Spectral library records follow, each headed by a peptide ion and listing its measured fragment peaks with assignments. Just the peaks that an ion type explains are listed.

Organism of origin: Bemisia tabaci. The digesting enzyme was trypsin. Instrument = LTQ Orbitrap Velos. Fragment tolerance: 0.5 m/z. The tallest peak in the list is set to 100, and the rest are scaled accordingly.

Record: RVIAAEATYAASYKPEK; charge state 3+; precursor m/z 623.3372
peak 376.38 I=52 [y6^2]
peak 407.17 I=20 [b8^2]
peak 411.88 I=16 [y7^2]
peak 447.45 I=27 [y8^2]
peak 477.33 I=78 [y13^3]
peak 501.36 I=16 [y4]
peak 511.31 I=19 [b5]
peak 528.90 I=26 [y9^2]
peak 559.47 I=16 [b11^2]
peak 579.43 I=20 [y10^2]
peak 640.37 I=40 [b6]
peak 641.40 I=11 [b6 M+1]
peak 664.34 I=23 [y5]
peak 711.39 I=38 [b7]
peak 750.57 I=17 [y14^2]
peak 751.37 I=75 [y6]
peak 752.36 I=26 [y6 M+1]
peak 794.44 I=72 [b8-H2O]
peak 795.39 I=32 [b8-H2O M+1]
peak 797.40 I=18 [b15^2]
peak 812.43 I=63 [b8]
peak 813.44 I=20 [b8 M+1]
peak 822.39 I=100 [y7]
peak 823.40 I=36 [y7 M+1]
peak 861.52 I=26 [b16^2]
peak 893.39 I=73 [y8]
peak 894.41 I=31 [y8 M+1]
peak 1046.51 I=16 [b10]
Chance of being right: 0.99